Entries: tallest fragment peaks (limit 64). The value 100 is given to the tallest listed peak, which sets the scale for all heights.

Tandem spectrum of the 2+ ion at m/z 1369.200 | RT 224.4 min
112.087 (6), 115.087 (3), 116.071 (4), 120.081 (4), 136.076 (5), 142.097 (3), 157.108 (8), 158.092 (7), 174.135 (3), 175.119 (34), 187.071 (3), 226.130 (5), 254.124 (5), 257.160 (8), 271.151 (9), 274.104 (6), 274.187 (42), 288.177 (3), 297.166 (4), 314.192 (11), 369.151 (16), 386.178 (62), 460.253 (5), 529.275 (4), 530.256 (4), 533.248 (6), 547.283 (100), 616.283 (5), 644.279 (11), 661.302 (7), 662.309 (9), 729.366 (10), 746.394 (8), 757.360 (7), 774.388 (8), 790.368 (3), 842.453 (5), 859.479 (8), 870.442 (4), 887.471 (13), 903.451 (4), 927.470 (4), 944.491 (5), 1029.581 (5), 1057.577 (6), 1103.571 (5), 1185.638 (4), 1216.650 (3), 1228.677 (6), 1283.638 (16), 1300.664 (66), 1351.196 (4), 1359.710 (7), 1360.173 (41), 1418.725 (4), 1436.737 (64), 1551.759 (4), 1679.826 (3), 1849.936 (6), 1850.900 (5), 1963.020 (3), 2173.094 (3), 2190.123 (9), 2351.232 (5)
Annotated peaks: y1 +R = 175.119, y2 +V = 274.187, y4 +GE = 460.253, y5 +S = 547.283, y6 +D = 662.309, y7 +Q = 790.368, y8 +L = 903.451, y10 +SL = 1103.571, y11 +L = 1216.650, y13 +GY = 1436.737, y14 +D = 1551.759, y15 +Q = 1679.826, y17 +GI = 1849.936, y18 +I = 1963.020, y21 +FQL = 2351.232, b2 +RN = 271.151, b3 +D = 386.178, b4 +F = 533.248, b5 +Q = 661.302, b6 +L = 774.388, b7 +I = 887.471, b8 +G = 944.491, b9 +I = 1057.577, b10 +Q = 1185.638, b11 +D = 1300.664, b19 = 2190.123, y1-H2O = 157.108, y1-NH3 = 158.092, y2-NH3 = 257.160, y5-H2O = 529.275, y5-NH3 = 530.256, y13-H2O = 1418.725, b2-NH3 = 254.124, b3-NH3 = 369.151, b5-NH3 = 644.279, b6-NH3 = 757.360, b7-NH3 = 870.442, b8-NH3 = 927.470, b11-NH3 = 1283.638, b19-NH3 = 2173.094, a6 = 746.394, a7 = 859.479, a9 = 1029.581, parent-H2O++ = 1359.710, parent-NH3++ = 1360.173, internal GE = 187.071, internal SGE = 274.104, immonium R-NH3 = 112.087, immonium F = 120.081, immonium Y = 136.076
First choice: RNDFQLIGIQDGYLSLLQDSGEVR selected as M+1 - good, 90%
Chemical formula: C119H190N34O40; Calculated mass: 2735.3879 Da; Bond coverage: 19 of 23; Source protein: Eukaryotic translation initiation factor 5A-1 (EIF5A, P63241); Residues: 86-109; Residues whose order the peaks leave open: R1-N2, G12-Y13, S15-L16, G21-E22

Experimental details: Sample species: Homo sapiens. Sample details: material: peripheral blood mononuclear cells; treatment: untreated control; extract: cytoplasmic proteins; method: LC-MS/MS, Q Exactive. Digested with trypsin. Fragmentation was carried out by HCD.